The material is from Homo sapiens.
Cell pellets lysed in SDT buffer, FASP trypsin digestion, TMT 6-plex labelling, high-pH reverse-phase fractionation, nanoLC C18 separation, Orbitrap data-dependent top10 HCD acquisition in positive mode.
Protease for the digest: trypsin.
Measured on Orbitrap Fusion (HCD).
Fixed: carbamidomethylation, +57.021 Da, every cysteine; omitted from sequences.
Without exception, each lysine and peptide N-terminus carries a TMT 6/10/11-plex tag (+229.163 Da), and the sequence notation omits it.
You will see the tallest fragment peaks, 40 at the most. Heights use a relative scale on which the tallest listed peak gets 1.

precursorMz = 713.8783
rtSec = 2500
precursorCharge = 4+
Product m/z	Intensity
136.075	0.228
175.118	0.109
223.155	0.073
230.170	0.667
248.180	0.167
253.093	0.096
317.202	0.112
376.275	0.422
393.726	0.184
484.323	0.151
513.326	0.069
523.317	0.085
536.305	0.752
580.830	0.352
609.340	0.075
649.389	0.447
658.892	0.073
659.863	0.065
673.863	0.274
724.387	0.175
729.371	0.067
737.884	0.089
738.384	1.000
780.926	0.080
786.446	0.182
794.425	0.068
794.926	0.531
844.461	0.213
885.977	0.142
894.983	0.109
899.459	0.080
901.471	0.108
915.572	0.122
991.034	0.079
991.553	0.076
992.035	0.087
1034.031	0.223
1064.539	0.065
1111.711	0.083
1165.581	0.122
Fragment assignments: y1 (376.275), y2 (536.305), y3 (649.389), y4 (786.446), y4++ (393.726), y5 (901.471), y6 (1064.539), y7 (1165.581), b1 (317.202), b5++ (523.317), b6++ (580.830), b7++ (609.340), b8++ (673.863), b9++ (738.384), b10++ (794.926), b11++ (844.461), b12++ (894.983), b14++ (1034.031), b9-H2O++ (729.371), b12-H2O++ (885.977), internal DH (253.093), imm. Y (136.075), tag ion (230.170)
Leading candidate: SLKEEDGEEIVTYDHLCK
Reliability: high, 99%
Close rivals: none
Elemental formula: C116[13C]12H205N26[15N]3O41S
Error: -1.4 ppm
Intensity explained: 80%
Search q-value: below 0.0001
Organism: Homo sapiens
Measured neutral mass: 2851.484 Da